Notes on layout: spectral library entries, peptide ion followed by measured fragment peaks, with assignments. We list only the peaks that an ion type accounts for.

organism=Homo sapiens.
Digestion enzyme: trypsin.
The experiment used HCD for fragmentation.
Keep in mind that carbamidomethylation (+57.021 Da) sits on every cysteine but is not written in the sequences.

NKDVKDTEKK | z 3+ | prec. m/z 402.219
102.055	3	E immonium
129.102	100	y1-H2O+
130.086	11	y1-NH3+
147.113	16	y1+
199.071	3	internal DT-H2O
217.083	2	internal DT
226.119	11	b2-NH3+
243.145	11	b2+
257.197	3	y2-H2O+
275.208	11	y2+
310.665	1	y5++
340.159	5	b3-H2O+
341.142	7	b3-NH3+
358.171	22	b3+
374.713	6	y6++
396.547	6	parent-NH3+++
415.243	5	y7-H2O++
415.736	3	y7-NH3++
424.247	10	y7++
440.214	3	b4-NH3+
457.239	3	b4+
474.217	3	internal KDTE
481.760	3	y8++
482.262	4	y8++ 13C
505.295	7	y4+
529.775	2	b9++
545.809	3	y9++
602.315	5	y5-H2O+
620.324	25	y5+
748.421	6	y6+
847.484	3	y7+
Match confidence: 0.90

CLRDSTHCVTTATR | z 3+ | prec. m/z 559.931
133.042	20	a1+
158.091	8	y1-NH3+
175.118	20	y1+
276.163	9	y2+
426.691	12	b7-H2O++
435.697	22	b7++
448.249	20	y4+
515.713	42	b8++
545.249	19	b4+
549.297	100	y5+
648.364	64	y6+
715.320	14	b6-H2O+
733.328	66	b6+
808.394	99	y7+
870.384	21	b7+
Match confidence: 0.99

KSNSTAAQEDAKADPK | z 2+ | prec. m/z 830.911
129.102	26	y1-H2O+
130.086	3	y1-NH3+
147.112	8	y1+
226.155	15	y2-H2O+
244.165	100	y2+
315.165	2	internal DAK
359.192	2	y3+
386.203	3	internal DAKA
430.231	2	y4+
589.289	2	b6+
629.357	6	y6+
660.326	3	b7+
709.332	11	b14++
709.828	11	b14++ 13C
744.379	2	y7+
766.861	2	y15++
821.903	3	parent-H2O++
873.424	2	y8+
1032.460	3	b10+
1072.530	2	y10+
1103.487	4	b11+
1143.545	3	y11+
1302.615	3	b13+
1400.607	6	b14-NH3+
1417.655	42	b14+
Match confidence: 0.99